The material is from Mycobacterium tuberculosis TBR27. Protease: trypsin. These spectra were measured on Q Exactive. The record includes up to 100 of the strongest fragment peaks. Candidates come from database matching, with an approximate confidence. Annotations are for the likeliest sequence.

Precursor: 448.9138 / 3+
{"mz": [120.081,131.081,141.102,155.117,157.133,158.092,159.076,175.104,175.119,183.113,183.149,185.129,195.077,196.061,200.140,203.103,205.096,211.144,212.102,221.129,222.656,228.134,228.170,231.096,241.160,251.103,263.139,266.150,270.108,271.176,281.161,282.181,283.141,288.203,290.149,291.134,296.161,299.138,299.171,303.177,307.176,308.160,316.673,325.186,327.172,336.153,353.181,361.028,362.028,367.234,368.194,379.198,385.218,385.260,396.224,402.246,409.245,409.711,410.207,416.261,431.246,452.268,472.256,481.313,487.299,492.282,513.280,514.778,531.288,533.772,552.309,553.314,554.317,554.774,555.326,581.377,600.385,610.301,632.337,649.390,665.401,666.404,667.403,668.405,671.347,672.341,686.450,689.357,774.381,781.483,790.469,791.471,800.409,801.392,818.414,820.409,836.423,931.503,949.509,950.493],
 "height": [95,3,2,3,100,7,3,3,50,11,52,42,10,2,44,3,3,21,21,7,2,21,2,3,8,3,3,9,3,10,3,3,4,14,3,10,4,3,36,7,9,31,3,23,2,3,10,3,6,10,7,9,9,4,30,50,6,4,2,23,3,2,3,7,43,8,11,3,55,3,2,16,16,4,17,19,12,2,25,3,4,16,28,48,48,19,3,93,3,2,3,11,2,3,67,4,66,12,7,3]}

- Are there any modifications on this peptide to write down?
  Modifications to report: none.

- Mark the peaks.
  y1 +R at 175.12, y2 +L at 288.20, y3 +N at 402.25, y4 +E at 531.29, y4++ at 266.15, y5 +T at 632.34, y5++ at 316.67, y6 +G at 689.36, y7 +F at 836.42, y8 +L at 949.51, b2 +AL at 185.13, b3 +N at 299.17, b4 +P at 396.22, y1-NH3 at 158.09, y3-NH3 at 385.22, y4-H2O at 513.28, y5-NH3++ at 308.16, y6-H2O at 671.35, y7-H2O at 818.41, y7-H2O++ at 409.71, y7-NH3++ at 410.21, y8-H2O at 931.50, y9-H2O++ at 514.78, b3-H2O at 281.16, b4-NH3 at 379.20, b5-NH3 at 492.28, a2 at 157.13, a3 at 271.18, GT-CO internal at 131.08, GT internal at 159.08, PL-CO internal at 183.15, LN-CO internal at 200.14, TE-CO internal at 203.10, FG internal at 205.10, PL internal at 211.14, NP internal at 212.10, LN internal at 228.13, TE internal at 231.10, LNP internal at 325.19, NPLF internal at 472.26, imm F at 120.08, y6-H2O iso1 at 672.34

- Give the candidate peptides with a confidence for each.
  ALNPLFGTENLR
ID confidence: firm, 99%

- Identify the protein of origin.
  Uncharacterized oxidoreductase Rv2298 (Rv2298, P9WQA7), residues 220 to 231.

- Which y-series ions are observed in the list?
  y1, y2, y3, y4, y5, y6, y7 and y8.

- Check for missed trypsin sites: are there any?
  Zero.

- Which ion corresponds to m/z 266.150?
  Assignment for m/z 266.150: y4++, i.e. the last 4 residues (ENLR), charge 2+.